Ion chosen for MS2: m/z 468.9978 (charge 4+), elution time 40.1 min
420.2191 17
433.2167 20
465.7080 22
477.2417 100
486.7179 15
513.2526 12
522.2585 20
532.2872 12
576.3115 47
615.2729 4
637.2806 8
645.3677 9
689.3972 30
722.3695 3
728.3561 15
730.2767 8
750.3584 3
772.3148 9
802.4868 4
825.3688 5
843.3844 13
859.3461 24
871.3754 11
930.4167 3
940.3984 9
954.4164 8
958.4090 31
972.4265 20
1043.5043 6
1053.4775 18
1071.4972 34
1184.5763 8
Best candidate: LSFKDIDEVILVGGSTR, carrying an aluminium ion in place of three protons (+23.958 Da) at an undetermined site (strong)
Neutral mass: 1871.962 Da
Fragment assignments: 477.2417 is y5 | 576.3115 is y6 | 1071.4972 is b9 | 689.3972 is y7 | 972.4265 is b8 | 1053.4775 is b9-H2O | 420.2191 is y4 | 486.7179 is b8^2+ | 728.3561 is b6 | 843.3844 is b7 | 1184.5763 is b10 | 954.4164 is b8-H2O | 1043.5043 is a9 | 825.3688 is b7-H2O | 615.2729 is b5 | 802.4868 is y8

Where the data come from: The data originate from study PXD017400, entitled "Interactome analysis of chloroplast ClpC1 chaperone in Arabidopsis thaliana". Sample from Arabidopsis thaliana. Peptides were generated by digestion with trypsin. The instrument used was Q Exactive.